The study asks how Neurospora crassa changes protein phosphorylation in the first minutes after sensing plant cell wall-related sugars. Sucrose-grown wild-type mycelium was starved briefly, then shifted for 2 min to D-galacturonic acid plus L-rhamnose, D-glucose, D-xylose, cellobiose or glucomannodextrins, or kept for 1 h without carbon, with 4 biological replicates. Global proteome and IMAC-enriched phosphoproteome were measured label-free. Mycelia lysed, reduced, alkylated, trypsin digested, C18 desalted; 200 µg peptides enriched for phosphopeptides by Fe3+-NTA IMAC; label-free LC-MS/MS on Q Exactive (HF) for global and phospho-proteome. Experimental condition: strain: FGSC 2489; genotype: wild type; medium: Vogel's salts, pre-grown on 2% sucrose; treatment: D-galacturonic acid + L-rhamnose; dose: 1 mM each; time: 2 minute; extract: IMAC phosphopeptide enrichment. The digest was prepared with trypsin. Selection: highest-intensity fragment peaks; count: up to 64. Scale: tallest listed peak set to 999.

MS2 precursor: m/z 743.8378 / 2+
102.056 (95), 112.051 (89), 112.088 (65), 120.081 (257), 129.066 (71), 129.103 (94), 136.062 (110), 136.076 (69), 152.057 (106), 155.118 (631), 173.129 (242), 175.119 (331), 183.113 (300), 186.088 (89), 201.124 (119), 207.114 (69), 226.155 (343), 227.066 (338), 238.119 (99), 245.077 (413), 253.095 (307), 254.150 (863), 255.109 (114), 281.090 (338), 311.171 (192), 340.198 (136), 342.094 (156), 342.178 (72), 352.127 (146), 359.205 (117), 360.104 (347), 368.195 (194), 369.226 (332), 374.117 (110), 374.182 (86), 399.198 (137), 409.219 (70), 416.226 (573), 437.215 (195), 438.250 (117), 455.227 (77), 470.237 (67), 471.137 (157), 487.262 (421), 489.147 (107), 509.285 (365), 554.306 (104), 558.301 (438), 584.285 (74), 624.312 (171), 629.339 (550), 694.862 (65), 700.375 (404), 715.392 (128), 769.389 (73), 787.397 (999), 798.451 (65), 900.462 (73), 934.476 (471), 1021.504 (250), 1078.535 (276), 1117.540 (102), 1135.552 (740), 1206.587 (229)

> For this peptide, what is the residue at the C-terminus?
Arginine, written R.

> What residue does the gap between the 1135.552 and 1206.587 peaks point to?
Spacing 71.035 -> alanine (A), residue mass 71.037.

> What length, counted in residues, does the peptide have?
Residues: 16.

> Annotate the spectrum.
175.12 y1 +R, 359.21 y3 +PS, 416.23 y4 +G, 487.26 y5 +A, 558.30 y6 +A, 629.34 y7 +A, 700.38 y8 +A, 934.48 y10 +FS, 1021.50 y11 +S, 1078.54 y12 +G, 1135.55 y13 +G, 1206.59 y14 +A, 281.09 b2 +S[+79.9663]I, 352.13 b3 +A, 342.18 y3-NH3, 399.20 y4-NH3, 470.24 y5-NH3, 769.39 y9-H2O, 1117.54 y13-H2O, 183.11 b2-H3PO4, 254.15 b3-H3PO4, 311.17 b4-H3PO4, 368.20 b5-H3PO4, 455.23 b6-H3PO4, 253.10 a2, 129.07 internal AG, 186.09 internal AGG, 112.09 imm R-NH3, 120.08 imm F

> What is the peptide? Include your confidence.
{"S[+79.9663]IAGGSFSAAAAGPSR": "secure, 99%"}

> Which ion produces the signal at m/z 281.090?
m/z 281.090 is assigned as b2, that is, the first 2 residues (SI), charge 1+.

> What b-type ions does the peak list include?
b2 and b3.